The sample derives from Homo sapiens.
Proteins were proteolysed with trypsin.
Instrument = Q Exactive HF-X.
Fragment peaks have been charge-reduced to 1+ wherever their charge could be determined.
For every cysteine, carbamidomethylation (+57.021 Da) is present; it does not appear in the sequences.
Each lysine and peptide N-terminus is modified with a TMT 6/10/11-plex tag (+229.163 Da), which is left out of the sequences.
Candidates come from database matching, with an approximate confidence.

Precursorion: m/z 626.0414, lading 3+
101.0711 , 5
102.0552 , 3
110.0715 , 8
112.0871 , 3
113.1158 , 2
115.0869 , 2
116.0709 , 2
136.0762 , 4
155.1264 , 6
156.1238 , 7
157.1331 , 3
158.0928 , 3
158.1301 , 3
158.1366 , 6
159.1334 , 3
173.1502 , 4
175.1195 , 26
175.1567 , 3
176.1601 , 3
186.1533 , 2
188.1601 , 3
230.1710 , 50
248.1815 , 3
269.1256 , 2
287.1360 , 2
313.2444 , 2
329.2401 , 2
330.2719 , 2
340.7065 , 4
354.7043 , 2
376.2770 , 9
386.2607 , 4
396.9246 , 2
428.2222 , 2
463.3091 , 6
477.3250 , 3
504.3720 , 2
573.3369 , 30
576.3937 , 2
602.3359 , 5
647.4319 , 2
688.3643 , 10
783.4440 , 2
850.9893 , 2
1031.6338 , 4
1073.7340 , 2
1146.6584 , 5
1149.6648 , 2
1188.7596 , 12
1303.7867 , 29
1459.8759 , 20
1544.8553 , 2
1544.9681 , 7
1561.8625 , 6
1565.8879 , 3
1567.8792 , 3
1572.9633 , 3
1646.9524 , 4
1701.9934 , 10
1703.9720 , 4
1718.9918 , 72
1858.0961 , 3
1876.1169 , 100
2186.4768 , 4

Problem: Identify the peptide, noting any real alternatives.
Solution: KKEDDVGIER
Match probability: 0.99

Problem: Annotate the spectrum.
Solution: 102.06 -> immonium E; 112.09 -> immonium R-NH3; 158.09 -> y1-NH3; 175.12 -> y1; 230.17 -> whole tag; 287.14 -> y2-NH3; 573.34 -> y5; 602.34 -> int KED; 688.36 -> y6; 1073.73 -> b3; 1188.76 -> b4; 1303.79 -> b5; 1459.88 -> b7; 1544.97 -> a8; 1572.96 -> b8; 1701.99 -> b9; 1876.12 -> prec